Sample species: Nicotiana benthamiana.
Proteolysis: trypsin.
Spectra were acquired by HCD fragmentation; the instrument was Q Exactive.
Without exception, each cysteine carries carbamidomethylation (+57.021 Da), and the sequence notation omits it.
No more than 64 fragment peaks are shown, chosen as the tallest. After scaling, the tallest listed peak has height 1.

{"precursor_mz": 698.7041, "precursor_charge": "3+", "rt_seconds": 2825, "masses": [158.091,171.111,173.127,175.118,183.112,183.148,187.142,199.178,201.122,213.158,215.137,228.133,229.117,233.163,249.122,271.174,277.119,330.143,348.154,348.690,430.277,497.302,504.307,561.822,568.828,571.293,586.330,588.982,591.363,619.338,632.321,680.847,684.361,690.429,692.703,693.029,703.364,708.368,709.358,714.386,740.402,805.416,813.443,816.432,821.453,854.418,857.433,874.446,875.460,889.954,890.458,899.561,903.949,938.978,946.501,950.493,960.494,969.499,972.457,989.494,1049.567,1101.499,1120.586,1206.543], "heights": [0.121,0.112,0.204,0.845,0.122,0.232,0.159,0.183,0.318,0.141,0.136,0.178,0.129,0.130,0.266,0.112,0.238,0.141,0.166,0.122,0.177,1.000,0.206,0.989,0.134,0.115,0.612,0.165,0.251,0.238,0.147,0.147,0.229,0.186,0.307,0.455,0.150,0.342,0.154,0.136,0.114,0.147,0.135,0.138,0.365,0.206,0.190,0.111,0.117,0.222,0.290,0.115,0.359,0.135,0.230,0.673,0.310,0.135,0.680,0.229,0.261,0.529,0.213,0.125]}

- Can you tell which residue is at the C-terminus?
  Arginine (R).

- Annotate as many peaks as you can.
  175.118 (y1) | 591.363 (y5) | 690.429 (y6) | 497.302 (y8^2+) | 561.822 (y9^2+) | 619.338 (y10^2+) | 740.402 (y12^2+) | 588.982 (y14^3+) | 201.122 (b2) | 857.433 (b7) | 972.457 (b8) | 1101.499 (b9) | 854.418 (b14^2+) | 903.949 (b15^2+) | 960.494 (b16^2+) | 158.091 (y1-NH3) | 271.174 (y2-NH3) | 874.446 (y14-NH3^2+) | 938.978 (y15-NH3^2+) | 989.494 (y16-NH3^2+) | 183.112 (b2-H2O) | 173.127 (a2) | 692.703 (precursor-H2O^3+) | 693.029 (precursor-NH3^3+) | 213.158 (internal VI) | 249.122 (internal EF-CO) | 277.119 (internal EF)

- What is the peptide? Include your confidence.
  VTERELEDEFRVFGVIR
Reliability: 99%
Competing matches: none in contention